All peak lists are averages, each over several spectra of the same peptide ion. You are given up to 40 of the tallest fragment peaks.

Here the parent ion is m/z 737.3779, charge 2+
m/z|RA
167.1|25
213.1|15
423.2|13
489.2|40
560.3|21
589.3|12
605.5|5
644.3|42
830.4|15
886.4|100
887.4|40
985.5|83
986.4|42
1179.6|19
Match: FFGHVEILPDGSR (very likely, 90%)
Modifications: none
Monoisotopic mass: 1472.7412 Da
Cleavages seen: 4 of 12
Order not fixed by the main ion series: G3-H4, E6-I7, L8-R13
Marked peaks: b4 at 489.2, a5 at 560.3, y6 at 644.3, b7 at 830.4, y8 at 886.4, y8+i at 887.4, y9 at 985.5, y9+i at 986.4, y11 at 1179.6

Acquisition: Sample source (organism): Zea mays. Ions fragmented via HCD. Fragments were measured at unit resolution, so match them within 0.5 m/z.